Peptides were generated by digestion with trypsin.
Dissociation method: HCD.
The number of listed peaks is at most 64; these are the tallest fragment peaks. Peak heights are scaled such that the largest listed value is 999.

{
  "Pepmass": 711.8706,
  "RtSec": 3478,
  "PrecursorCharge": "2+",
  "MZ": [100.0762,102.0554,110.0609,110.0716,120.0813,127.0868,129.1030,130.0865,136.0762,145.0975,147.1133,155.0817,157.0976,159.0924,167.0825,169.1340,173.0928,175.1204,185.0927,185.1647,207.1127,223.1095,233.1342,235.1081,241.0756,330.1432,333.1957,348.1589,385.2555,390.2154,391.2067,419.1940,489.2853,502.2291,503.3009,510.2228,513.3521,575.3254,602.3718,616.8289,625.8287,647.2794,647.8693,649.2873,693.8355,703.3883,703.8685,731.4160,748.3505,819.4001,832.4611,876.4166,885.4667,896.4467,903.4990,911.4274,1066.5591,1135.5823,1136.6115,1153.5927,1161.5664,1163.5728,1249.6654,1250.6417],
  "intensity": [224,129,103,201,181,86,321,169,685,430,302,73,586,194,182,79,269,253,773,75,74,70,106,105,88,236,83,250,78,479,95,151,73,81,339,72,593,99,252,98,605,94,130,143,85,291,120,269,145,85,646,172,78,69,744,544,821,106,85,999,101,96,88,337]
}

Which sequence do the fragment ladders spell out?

The uncharged mass of the precursor at m/z 711.8706 (2+) is 1421.727 Da.

Start at 19.018 (water plus a proton) and follow the y series from the C-terminus:
y1 147.1133: +128.0955 = K
y2 333.1957: +186.0824 = W
y3 390.2154: +57.0197 = G
y4 503.3009: +113.0855 = L/I
y5 602.3718: +99.0709 = V
y6 731.4160: +129.0442 = E
y7 832.4611: +101.0451 = T
y8 903.4990: +71.0379 = A
y9 1066.5591: +163.0601 = Y
y10 1153.5927: +87.0336 = S
y11 1250.6417: +97.0490 = P
Beyond the last y ion, up to the whole peptide (MH+): 172.09 = a gap, perhaps A + T

Putting the steps together: <172.09>PSYATEVLGWK. This is not a full sequence. L = Leu or Ile.

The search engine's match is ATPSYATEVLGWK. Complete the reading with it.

172.09 Da is AT, whose residues add up to 172.085.
Peptide mass: 1421.719 Da (calculated).

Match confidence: high
Matched peaks:
mz,ion
1153.5927,y10
1066.5591,y9
185.0927,internal PS
903.4990,y8
136.0762,Y immonium
832.4611,y7
625.8287,y11²⁺
157.0976,internal PS-CO
390.2154,y3
145.0975,a2
503.3009,y4
1250.6417,y11
129.1030,y1-H2O
147.1133,y1
731.4160,y6
173.0928,b2
602.3718,y5
348.1589,internal PSY
159.0924,W immonium
167.0825,internal PS-H2O
130.0865,y1-NH3
419.1940,internal PSYA
649.2873,internal PSYATE
102.0554,E immonium
1135.5823,y10-H2O
235.1081,internal YA
616.8289,y11-H2O²⁺
333.1957,y2
502.2291,b5-H2O
207.1127,internal YA-CO
155.0817,b2-H2O